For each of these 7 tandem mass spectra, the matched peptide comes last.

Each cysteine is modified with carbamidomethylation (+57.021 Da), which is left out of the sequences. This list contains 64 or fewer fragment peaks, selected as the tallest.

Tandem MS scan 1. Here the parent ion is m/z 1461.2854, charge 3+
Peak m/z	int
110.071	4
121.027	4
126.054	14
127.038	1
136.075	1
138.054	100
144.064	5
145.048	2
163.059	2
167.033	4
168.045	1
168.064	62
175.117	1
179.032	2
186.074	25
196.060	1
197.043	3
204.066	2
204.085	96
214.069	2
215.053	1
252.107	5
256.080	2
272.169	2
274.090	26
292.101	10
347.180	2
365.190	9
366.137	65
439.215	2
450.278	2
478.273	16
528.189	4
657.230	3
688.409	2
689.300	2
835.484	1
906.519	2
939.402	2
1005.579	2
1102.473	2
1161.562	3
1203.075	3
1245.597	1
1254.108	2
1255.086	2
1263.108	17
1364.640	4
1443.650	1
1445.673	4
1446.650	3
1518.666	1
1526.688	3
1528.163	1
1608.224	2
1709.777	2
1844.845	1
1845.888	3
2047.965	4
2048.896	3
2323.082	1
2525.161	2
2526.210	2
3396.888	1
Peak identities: 110.071 is imm(H) | 136.075 is imm(Y) | 138.054 is HexNAc fragment oxonium | 144.064 is HexNAc fragment oxonium | 168.064 is HexNAc-2H2O oxonium | 186.074 is HexNAc-H2O oxonium | 204.085 is HexNAc oxonium | 252.107 is b2 | 274.090 is NeuAc-H2O oxonium | 292.101 is NeuAc oxonium | 347.180 is b3-H2O | 365.190 is b3 | 366.137 is HexHexNAc oxonium | 439.215 is y3 | 450.278 is a4 | 478.273 is b4 | 528.189 is Hex2HexNAc oxonium | 657.230 is HexHexNAcNeuAc oxonium | 688.409 is b6 | 906.519 is b8 | 939.402 is y7 | 1005.579 is b9 | 1102.473 is y8 | 1161.562 is Y0++ | 1263.108 is Y1++ | 1364.640 is Y2++ | 1445.673 is Y3++ | 1526.688 is Y4++ | 1844.845 is y15
What it could be:
1. HNIIPIFAVTNYSYSYYEK carrying about 2060 Da of N-glycan of unsettled composition, probability 90%

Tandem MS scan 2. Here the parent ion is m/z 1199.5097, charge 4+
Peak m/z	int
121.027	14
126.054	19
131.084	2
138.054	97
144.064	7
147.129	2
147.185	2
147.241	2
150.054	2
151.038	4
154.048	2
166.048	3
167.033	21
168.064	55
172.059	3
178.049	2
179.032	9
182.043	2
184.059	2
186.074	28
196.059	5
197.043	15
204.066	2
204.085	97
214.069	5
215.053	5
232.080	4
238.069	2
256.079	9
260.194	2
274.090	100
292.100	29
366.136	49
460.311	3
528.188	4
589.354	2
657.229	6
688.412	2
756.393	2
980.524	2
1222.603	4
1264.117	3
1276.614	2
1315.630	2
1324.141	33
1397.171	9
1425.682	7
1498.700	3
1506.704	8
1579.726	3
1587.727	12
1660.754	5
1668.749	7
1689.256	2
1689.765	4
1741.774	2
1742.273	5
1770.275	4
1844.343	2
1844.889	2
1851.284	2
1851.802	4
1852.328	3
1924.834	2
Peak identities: 138.054 is HexNAc fragment oxonium | 144.064 is HexNAc fragment oxonium | 168.064 is HexNAc-2H2O oxonium | 186.074 is HexNAc-H2O oxonium | 204.085 is HexNAc oxonium | 260.194 is y2 | 274.090 is NeuAc-H2O oxonium | 292.100 is NeuAc oxonium | 366.136 is HexHexNAc oxonium | 460.311 is y4 | 528.188 is Hex2HexNAc oxonium | 589.354 is y5 | 657.229 is HexHexNAcNeuAc oxonium | 688.412 is y6 | 756.393 is b7 | 980.524 is y8 | 1222.603 is Y0++ | 1324.141 is Y1++ | 1397.171 is Y1+Fuc++ | 1425.682 is Y2++ | 1498.700 is Y2+Fuc++ | 1506.704 is Y3++ | 1587.727 is Y4++ | 1668.749 is Y5++
What it could be:
1. SRAQEALSMGN(HexNAc4Hex5Fuc1NeuAc2)ATFYEVESILK, probability 90%

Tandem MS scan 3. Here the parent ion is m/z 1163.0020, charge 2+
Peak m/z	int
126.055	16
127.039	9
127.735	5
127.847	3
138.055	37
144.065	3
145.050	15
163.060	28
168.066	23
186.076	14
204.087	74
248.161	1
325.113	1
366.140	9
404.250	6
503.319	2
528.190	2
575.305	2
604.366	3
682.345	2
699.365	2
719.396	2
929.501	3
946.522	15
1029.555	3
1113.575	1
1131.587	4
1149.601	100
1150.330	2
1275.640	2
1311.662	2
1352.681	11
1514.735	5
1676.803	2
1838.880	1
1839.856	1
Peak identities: 138.055 is HexNAc fragment oxonium | 144.065 is HexNAc fragment oxonium | 168.066 is HexNAc-2H2O oxonium | 186.076 is HexNAc-H2O oxonium | 204.087 is HexNAc oxonium | 248.161 is y2 | 366.140 is HexHexNAc oxonium | 404.250 is y4 | 503.319 is y5 | 528.190 is Hex2HexNAc oxonium | 575.305 is Y1++ | 604.366 is y6 | 682.345 is b7-NH3 | 699.365 is b7 | 719.396 is y7 | 946.522 is Y0 | 1149.601 is Y1 | 1352.681 is Y2 | 1514.735 is Y3
What it could be:
1. LN(HexNAc2Hex6)DTVGVTK, probability 90%

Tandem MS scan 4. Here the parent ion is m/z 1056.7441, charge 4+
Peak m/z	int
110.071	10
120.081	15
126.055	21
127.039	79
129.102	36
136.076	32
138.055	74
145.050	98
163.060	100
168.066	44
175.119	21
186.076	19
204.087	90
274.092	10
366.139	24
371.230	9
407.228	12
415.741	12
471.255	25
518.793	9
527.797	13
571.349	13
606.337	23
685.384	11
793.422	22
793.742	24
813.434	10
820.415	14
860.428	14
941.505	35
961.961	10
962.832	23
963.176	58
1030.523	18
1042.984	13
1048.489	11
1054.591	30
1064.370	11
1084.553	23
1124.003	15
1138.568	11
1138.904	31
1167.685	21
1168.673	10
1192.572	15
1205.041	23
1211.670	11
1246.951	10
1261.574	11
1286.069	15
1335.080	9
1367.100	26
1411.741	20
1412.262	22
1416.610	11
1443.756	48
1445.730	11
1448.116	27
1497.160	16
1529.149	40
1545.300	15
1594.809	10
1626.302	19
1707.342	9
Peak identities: 138.055 is HexNAc fragment oxonium | 168.066 is HexNAc-2H2O oxonium | 175.119 is y1 | 186.076 is HexNAc-H2O oxonium | 204.087 is HexNAc oxonium | 366.139 is HexHexNAc oxonium | 371.230 is b3 | 407.228 is b7++ | 471.255 is b8++ | 518.793 is b9-H2O++ | 527.797 is b9++ | 571.349 is b5 | 685.384 is b6 | 813.434 is b7 | 820.415 is y6 | 941.505 is b8 | 962.832 is Y1+++ | 1030.523 is Y2+++ | 1054.591 is b9 | 1084.553 is Y3+++ | 1138.568 is Y4+++ | 1138.904 is Y4+++ iso1 | 1167.685 is b10 | 1192.572 is Y5+++ | 1443.756 is Y1++ | 1545.300 is Y2++ | 1626.302 is Y3++ | 1707.342 is Y4++
What it could be:
1. KIESINQQLLPLGN(HexNAc2Hex7)ISDNM(ox)DRIR, probability 90%

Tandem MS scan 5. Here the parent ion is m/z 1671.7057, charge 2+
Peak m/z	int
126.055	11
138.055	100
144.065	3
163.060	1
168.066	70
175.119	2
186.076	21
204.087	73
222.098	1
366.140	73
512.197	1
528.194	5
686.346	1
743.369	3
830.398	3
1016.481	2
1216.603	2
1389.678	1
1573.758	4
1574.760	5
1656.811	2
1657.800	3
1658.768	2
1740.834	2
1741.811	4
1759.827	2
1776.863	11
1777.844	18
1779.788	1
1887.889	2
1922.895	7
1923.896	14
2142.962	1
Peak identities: 138.055 is HexNAc fragment oxonium | 144.065 is HexNAc fragment oxonium | 168.066 is HexNAc-2H2O oxonium | 175.119 is y1 | 186.076 is HexNAc-H2O oxonium | 204.087 is HexNAc oxonium | 366.140 is HexHexNAc oxonium | 512.197 is HexHexNAcFuc oxonium | 528.194 is Hex2HexNAc oxonium | 686.346 is y6 | 743.369 is y7 | 830.398 is y8 | 1016.481 is y9 | 1216.603 is y11 | 1573.758 is Y0 | 1574.760 is Y0 iso1 | 1922.895 is Y1+Fuc | 1923.896 is Y1+Fuc iso1
What it could be:
1. N(HexNAc4Hex5Fuc1)ATASLWSGPGLEDR, probability 90%

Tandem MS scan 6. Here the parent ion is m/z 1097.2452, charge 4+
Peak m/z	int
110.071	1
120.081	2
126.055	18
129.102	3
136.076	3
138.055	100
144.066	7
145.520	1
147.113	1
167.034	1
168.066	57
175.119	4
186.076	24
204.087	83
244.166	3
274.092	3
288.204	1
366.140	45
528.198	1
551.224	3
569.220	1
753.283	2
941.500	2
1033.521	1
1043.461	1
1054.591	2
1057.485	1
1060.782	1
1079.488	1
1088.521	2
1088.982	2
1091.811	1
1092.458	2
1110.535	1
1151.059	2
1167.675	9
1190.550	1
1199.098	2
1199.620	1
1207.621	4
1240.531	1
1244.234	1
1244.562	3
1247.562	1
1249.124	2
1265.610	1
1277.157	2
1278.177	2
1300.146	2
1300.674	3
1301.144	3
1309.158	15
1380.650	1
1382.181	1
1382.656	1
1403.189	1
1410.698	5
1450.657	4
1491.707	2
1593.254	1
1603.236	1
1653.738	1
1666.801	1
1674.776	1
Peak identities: 138.055 is HexNAc fragment oxonium | 144.066 is HexNAc fragment oxonium | 168.066 is HexNAc-2H2O oxonium | 175.119 is y1 | 186.076 is HexNAc-H2O oxonium | 204.087 is HexNAc oxonium | 366.140 is HexHexNAc oxonium | 528.198 is Hex2HexNAc oxonium | 551.224 is y4 | 753.283 is y6 | 941.500 is b8 | 1054.591 is b9 | 1167.675 is b10 | 1207.621 is Y0++ | 1247.562 is y11 | 1309.158 is Y1++ | 1382.181 is Y1+Fuc++ | 1410.698 is Y2++
What it could be:
1. KIESINQQLLPLGN(HexNAc5Hex5Fuc1)ISDNM(ox)DR, probability 90%

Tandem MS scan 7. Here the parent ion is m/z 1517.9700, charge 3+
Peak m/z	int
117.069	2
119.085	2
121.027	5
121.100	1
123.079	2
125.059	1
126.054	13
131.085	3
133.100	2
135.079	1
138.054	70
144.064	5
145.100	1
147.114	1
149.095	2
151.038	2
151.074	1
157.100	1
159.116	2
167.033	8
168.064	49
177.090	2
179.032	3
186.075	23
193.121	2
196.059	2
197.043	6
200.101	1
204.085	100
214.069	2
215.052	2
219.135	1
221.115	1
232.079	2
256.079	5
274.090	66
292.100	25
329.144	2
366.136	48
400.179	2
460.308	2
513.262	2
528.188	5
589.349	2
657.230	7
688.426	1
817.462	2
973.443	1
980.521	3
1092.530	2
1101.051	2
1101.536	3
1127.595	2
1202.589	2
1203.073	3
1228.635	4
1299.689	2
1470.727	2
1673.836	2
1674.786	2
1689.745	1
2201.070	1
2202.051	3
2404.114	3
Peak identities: 138.054 is HexNAc fragment oxonium | 144.064 is HexNAc fragment oxonium | 147.114 is y1 | 168.064 is HexNAc-2H2O oxonium | 186.075 is HexNAc-H2O oxonium | 200.101 is b2 | 204.085 is HexNAc oxonium | 329.144 is b3 | 366.136 is HexHexNAc oxonium | 400.179 is b4 | 460.308 is y4 | 513.262 is b5 | 528.188 is Hex2HexNAc oxonium | 589.349 is y5 | 688.426 is y6 | 817.462 is y7 | 973.443 is b10 | 980.521 is y8 | 1101.051 is Y0++ | 1127.595 is y9 | 1202.589 is Y1++ | 1228.635 is y10 | 1299.689 is y11 | 1470.727 is y13 | 2201.070 is Y0 | 2404.114 is Y1
What it could be:
1. AQEALSMGNATFYEVESILK plus an N-glycan near 2351 Da; its composition is open, probability 90%

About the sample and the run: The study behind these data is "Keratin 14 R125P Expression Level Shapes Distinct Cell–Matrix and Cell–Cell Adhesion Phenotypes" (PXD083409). The sample was sourced from Homo sapiens. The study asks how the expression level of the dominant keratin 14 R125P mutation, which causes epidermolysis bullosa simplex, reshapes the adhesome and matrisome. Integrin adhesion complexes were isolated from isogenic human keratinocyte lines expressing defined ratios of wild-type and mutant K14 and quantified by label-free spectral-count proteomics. Sample conditions: material: integrin adhesion complexes from keratinocytes; time: 72 h culture; extract: DTBP-crosslinked integrin adhesion complex isolation, in-gel trypsin digestion. Proteolysis: trypsin. The peptides were measured on Q Exactive HF.